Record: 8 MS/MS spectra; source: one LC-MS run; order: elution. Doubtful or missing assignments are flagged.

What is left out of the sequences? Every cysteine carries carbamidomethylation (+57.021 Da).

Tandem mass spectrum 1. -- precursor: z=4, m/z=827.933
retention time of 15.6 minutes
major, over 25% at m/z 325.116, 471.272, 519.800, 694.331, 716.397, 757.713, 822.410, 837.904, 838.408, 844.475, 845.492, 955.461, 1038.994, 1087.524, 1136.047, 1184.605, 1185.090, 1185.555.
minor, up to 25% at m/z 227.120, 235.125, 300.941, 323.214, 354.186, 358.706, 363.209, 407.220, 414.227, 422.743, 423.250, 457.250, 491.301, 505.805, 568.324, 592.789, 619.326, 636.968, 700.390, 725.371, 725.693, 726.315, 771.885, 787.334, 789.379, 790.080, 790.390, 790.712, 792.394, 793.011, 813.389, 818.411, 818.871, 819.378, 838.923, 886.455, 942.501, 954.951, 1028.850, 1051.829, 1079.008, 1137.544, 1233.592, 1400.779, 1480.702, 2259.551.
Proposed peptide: KPPPAPQQPPPPPAPHPQQHPQQHPQNQAH (90%)
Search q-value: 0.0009
Explained peaks: y2 (227.120), b3 (323.214), b7(2+) (358.706), PPPA internal (363.209), b8-17(2+) (414.227), b8(2+) (422.743), b9(2+) (471.272), b5 (491.301), b10(2+) (519.800), b11(2+) (568.324), y10(2+) (592.789), PPAPQQ internal (619.326), y16(3+) (636.968), y6 (694.331), b7 (716.397), y19(3+) (725.371), y20(3+) (757.713), y13(2+) (789.379), y22(3+) (822.410), y14(2+) (837.904), y14(2+) isotope (838.408), b8 (844.475), y16(2+) (954.951), y16(2+) isotope (955.461), y18(2+) (1038.994), y19-17(2+) (1079.008), y9 (1087.524), y20(2+) (1136.047), y21(2+) (1184.605), b14 (1400.779)

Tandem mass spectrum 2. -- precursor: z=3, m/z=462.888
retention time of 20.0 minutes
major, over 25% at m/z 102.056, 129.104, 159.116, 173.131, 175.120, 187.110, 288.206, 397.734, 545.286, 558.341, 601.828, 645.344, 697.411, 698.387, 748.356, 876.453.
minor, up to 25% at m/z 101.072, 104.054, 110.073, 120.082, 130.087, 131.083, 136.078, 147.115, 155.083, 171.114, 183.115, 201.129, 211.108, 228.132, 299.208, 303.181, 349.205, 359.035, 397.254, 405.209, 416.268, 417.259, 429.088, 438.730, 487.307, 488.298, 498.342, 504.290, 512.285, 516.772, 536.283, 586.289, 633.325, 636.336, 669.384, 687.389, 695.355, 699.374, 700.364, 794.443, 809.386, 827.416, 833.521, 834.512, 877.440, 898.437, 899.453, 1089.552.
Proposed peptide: TGDNTAEWDHLK (85%)
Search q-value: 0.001
Explained peaks: E immonium (102.056), H immonium (110.073), y1-18 (129.104), y1-17 (130.087), a2 (131.083), y1 (147.115), y3 (397.254), y4 (512.285), y6-18 (809.386), y6 (827.416), y7 (898.437)

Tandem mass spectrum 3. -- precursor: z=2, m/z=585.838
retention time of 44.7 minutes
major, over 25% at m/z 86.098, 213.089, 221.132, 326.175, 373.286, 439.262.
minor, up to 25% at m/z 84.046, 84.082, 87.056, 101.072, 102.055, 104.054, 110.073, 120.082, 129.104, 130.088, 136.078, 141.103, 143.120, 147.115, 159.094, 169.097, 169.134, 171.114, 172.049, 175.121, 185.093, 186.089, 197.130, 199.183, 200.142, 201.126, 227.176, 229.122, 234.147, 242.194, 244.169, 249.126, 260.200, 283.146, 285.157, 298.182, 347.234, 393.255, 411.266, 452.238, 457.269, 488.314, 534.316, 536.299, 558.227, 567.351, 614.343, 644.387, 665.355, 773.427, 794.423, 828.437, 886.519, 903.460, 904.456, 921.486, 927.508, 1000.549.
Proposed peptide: VPGQFLAVDPK (20%) or GLNIIEQQQK (5%)
The evidence is split between these peptides.
Explained peaks (top candidate): Q-17 immonium (84.046), K-17 immonium (84.082), L/I immonium (86.098), Q immonium (101.072), F immonium (120.082), y1-18 (129.104), y1-17 (130.088), y1 (147.115), a2 (169.134), b2 (197.130), y2 (244.169), y10(2+) (536.299), b9 (927.508)

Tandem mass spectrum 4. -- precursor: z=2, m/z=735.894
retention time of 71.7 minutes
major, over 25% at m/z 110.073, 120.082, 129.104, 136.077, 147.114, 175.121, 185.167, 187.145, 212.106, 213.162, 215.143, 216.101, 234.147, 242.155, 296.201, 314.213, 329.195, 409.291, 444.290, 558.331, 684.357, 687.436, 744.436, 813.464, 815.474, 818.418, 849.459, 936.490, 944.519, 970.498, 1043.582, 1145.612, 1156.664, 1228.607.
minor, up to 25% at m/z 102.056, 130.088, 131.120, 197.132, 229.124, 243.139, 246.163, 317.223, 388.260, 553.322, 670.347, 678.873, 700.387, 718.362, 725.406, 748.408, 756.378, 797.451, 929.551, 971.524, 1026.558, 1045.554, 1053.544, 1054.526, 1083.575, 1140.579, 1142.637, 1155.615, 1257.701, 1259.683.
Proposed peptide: NPNSEEIWLAAVK (90%)
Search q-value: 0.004
Explained peaks: E immonium (102.056), y1-18 (129.104), y1-17 (130.088), y1 (147.114), b2 (212.106), y3 (317.223), y4 (388.260), y12(2+) (678.873), y6 (687.436), y8 (929.551), y11 (1259.683)

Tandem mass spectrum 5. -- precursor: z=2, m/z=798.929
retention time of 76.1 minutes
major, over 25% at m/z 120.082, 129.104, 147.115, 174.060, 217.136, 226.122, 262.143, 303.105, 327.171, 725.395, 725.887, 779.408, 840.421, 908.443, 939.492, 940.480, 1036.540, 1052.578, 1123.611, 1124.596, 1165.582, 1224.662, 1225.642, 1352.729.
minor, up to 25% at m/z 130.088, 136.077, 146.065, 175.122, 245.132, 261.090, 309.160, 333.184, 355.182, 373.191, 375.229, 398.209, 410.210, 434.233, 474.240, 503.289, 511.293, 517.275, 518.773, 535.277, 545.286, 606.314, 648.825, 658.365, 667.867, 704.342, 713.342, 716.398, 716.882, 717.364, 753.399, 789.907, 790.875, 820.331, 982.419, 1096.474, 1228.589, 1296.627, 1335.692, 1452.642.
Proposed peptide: FPQTALVSFATTGEK (99%)
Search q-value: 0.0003
Explained peaks: F immonium (120.082), y1-18 (129.104), y1-17 (130.088), y1 (147.115), a2 (217.136), PQ internal (226.122), b2 (245.132), PQT-18 internal (309.160), PQT internal (327.171), y3 (333.184), b3-18 (355.182), b3 (373.191), PQTA internal (398.209), y4 (434.233), b4 (474.240), PQTAL internal (511.293), y5-18 (517.275), y5 (535.277), b5 (545.286), y6 (606.314), b6 (658.365), y13-18(2+) (667.867), y14-18(2+) (716.398), y14-17(2+) (716.882), y14(2+) (725.395), y7 (753.399), y8 (840.421), y9 (939.492), y10 (1052.578), y11 (1123.611), y12 (1224.662), y13-17 (1335.692), y13 (1352.729)

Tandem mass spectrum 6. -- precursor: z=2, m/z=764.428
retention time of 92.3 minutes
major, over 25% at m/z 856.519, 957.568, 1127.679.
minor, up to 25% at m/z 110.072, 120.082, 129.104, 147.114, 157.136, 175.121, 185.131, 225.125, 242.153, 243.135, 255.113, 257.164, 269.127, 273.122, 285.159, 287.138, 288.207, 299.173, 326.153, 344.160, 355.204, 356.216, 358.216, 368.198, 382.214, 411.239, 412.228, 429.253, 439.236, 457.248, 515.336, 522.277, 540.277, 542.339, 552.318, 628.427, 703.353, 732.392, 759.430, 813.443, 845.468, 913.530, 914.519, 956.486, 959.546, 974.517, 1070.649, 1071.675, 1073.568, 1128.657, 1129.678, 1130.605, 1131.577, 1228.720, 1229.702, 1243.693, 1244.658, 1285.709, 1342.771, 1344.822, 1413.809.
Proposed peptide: GAGVIGVELGSVWQR (90%)
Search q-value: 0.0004
Explained peaks: y1 (175.121), a4 (257.164), b4 (285.159), y6 (732.392), y7 (845.468), y8 (974.517), y10 (1130.605), y11 (1243.693), y12 (1342.771)

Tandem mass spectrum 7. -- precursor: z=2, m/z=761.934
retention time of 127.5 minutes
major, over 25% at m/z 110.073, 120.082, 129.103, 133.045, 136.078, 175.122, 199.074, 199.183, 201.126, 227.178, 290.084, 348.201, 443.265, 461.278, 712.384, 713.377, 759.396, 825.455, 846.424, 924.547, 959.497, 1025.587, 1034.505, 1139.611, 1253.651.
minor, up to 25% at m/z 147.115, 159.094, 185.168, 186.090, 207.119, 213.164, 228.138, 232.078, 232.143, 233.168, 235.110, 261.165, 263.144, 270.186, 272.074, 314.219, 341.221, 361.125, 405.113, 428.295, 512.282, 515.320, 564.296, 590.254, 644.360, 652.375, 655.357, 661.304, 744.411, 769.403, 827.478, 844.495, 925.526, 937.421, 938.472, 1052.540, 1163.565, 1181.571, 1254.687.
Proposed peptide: GVINNTVLGYFIGR (99%)
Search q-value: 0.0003
Explained peaks: F immonium (120.082), a2 (129.103), Y immonium (136.078), y1 (175.122), y2 (232.143), b3 (270.186), y5 (655.357), y6 (712.384), y7 (825.455), y8 (924.547), y9 (1025.587), y10 (1139.611), y11 (1253.651)

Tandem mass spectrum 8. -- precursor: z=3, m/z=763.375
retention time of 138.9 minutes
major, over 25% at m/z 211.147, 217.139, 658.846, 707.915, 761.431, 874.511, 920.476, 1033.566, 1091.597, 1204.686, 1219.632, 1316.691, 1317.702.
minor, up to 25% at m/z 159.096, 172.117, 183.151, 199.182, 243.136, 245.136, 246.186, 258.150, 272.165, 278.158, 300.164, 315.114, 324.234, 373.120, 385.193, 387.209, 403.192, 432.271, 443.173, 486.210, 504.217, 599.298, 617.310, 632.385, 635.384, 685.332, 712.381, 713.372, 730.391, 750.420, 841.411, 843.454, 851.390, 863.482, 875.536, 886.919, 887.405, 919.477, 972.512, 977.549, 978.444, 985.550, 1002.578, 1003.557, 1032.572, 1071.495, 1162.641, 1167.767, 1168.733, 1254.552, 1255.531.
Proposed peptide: MLSAIAFSNVFEHYLGDDMK (80%)
Explained peaks: a2 (217.139), b2 (245.136), y2 (278.158), b4-18 (385.193), y14(2+) (851.390), y15(2+) (886.919), y8 (978.444), b19(2+) (1071.495), y10 (1254.552)

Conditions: Sample organism: Homo sapiens. Sample conditions: strain: HK-2; material: cells; treatment: sodium oxalate. Proteolysis: trypsin. The fragmentation method was HCD, and the measurements were made on Q Exactive.